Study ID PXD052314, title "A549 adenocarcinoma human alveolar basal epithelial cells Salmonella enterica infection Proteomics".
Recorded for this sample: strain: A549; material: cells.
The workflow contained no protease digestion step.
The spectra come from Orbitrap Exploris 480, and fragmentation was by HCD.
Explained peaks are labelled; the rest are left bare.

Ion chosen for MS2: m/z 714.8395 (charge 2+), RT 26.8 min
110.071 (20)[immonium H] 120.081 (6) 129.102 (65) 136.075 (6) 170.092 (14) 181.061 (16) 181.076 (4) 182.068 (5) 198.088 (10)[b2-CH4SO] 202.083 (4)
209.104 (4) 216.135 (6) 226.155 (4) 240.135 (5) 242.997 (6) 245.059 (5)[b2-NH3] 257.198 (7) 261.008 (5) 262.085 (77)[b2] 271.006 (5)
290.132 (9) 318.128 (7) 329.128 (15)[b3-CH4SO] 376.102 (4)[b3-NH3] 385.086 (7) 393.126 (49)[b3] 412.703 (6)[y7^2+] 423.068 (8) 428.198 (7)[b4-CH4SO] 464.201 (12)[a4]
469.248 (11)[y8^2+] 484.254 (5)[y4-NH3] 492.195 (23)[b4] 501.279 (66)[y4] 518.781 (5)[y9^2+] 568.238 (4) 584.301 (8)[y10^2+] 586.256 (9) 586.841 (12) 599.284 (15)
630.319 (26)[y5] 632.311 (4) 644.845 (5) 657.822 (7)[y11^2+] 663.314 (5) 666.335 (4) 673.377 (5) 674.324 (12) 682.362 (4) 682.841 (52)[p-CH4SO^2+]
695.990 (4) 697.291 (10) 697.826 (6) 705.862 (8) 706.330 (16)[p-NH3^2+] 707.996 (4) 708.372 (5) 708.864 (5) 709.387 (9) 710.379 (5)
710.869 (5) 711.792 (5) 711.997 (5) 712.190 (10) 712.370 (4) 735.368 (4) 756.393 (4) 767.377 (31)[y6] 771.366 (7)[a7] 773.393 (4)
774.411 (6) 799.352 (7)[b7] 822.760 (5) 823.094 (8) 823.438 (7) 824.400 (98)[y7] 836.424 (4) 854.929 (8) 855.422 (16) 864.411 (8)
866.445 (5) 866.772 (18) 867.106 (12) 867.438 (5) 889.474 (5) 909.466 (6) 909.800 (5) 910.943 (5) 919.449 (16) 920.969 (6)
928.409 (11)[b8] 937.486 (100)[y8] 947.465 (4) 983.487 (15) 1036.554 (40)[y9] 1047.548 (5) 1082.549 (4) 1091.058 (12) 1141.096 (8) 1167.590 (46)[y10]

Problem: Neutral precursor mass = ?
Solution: Neutral mass: 1427.664 Da; formula: (m/z − 1.00728) × 2.

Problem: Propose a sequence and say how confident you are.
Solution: NM(ox)MVLGHEPRQT, 0.99